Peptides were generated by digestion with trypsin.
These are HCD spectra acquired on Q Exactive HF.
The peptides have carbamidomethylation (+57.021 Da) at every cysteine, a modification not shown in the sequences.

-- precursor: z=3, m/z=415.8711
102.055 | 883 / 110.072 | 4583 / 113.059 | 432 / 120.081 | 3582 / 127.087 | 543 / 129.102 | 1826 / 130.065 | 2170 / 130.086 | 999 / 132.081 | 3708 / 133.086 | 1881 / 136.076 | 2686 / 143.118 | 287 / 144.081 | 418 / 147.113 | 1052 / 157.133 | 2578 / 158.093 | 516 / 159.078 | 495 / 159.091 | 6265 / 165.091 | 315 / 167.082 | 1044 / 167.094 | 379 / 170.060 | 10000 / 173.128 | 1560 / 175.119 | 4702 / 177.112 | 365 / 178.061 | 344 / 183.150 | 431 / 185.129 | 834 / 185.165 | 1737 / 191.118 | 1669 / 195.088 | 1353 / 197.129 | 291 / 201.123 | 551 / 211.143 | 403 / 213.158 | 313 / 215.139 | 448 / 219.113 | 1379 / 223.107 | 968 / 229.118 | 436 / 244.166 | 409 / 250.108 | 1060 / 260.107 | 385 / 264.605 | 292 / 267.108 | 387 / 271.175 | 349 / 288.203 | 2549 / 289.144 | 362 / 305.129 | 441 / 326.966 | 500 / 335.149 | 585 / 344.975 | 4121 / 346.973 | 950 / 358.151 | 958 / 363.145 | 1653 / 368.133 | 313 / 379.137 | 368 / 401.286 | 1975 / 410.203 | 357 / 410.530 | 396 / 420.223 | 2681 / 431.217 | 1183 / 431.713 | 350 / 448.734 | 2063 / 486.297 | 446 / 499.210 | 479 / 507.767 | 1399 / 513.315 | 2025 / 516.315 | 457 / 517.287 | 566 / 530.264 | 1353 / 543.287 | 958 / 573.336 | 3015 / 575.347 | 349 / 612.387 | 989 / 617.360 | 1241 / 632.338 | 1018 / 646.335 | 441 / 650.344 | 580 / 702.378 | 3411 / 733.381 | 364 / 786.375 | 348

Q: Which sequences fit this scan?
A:
1) WYGHEGDILR 0.99

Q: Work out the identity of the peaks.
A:
mz,ion
175.119,y1
288.203,y2
401.286,y3
516.315,y4
573.336,y5
702.378,y6
420.223,y7^2
448.734,y8^2
530.264,y9^2
158.093,y1-17
271.175,y2-17
410.203,prec-17^3
358.151,int. YGH
102.055,Imm-E
110.072,Imm-H
136.076,Imm-Y
159.091,Imm-W